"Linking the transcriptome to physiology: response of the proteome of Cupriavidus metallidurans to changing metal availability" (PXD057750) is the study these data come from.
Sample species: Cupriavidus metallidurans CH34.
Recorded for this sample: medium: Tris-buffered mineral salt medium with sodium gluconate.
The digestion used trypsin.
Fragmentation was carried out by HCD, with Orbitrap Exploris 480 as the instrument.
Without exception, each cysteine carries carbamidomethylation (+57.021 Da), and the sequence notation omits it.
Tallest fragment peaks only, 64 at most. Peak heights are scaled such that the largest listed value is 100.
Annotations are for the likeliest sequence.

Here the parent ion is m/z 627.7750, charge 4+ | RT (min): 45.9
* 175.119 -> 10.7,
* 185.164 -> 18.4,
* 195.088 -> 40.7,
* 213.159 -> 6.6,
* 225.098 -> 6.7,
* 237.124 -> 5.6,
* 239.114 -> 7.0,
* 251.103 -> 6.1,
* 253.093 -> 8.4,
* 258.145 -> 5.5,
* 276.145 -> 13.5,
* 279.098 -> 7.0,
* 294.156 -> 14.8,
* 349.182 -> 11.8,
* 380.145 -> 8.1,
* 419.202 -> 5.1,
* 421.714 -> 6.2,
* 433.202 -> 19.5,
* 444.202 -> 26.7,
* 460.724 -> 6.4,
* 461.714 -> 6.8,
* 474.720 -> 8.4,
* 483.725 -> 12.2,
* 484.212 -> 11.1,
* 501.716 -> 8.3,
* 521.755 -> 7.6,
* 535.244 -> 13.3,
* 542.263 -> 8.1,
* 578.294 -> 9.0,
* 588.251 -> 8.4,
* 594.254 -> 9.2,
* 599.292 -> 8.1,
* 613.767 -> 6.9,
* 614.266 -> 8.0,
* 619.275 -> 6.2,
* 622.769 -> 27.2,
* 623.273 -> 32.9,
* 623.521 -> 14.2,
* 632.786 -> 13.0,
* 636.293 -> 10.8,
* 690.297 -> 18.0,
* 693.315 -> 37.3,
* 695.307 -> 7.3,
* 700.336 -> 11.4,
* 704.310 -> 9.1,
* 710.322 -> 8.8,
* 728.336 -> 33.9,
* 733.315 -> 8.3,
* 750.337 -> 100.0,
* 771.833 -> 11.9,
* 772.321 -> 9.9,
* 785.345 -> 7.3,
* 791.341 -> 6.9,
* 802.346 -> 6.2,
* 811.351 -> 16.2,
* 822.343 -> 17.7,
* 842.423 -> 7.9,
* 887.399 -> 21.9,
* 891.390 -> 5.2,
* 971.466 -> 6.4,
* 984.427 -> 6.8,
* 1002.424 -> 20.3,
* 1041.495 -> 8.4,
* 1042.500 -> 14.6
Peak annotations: y1+ = 175.12; y3+ = 349.18; y5+ = 535.24; y6+ = 636.29; y7+ = 693.32; y8+ = 750.34; y9+ = 887.40; y9++ = 444.20; y10+ = 1002.42; y10++ = 501.72; y12++ = 632.79; y13++ = 690.30; y14++ = 771.83; y15++ = 822.34; y16+++ = 594.25; b2+ = 195.09; b3+ = 294.16; b6+ = 599.29; b7+ = 728.34; b8++ = 433.20; b9++ = 483.73; b11++ = 622.77; b12++ = 704.31; b14++ = 811.35; y6-NH3+ = 619.28; y8-NH3+ = 733.32; y10-H2O+ = 984.43; b3-H2O+ = 276.15; b7-H2O+ = 710.32; b9-H2O++ = 474.72; b11-H2O++ = 613.77; b12-H2O++ = 695.31; b14-H2O++ = 802.35; a7+ = 700.34; precursor-H2O++++ = 623.27; precursor-NH3++++ = 623.52; int(DH-CO) = 225.10; int(HT) = 239.11; int(YD-CO) = 251.10; int(DH) = 253.09; int(GVT) = 258.15; int(YD) = 279.10; int(TYD) = 380.15; b11-H2O++ 13C = 614.27
Ranking: {"HGVTFGEHTYDYVDHGGTGESSR": "99%"}
Theoretical neutral mass: 2507.0738 Da
Precursor error: -1.2 ppm
Matched intensity: 81%
Bonds covered: 17 of 22
From protein: Cys-tRNA(Pro)/Cys-tRNA(Cys) deacylase (Rmet_0518, Q1LR22)
Location: 19-41
Species: Cupriavidus metallidurans
Order not shown by the fragments: H1-G2, T4-G6, G19-E20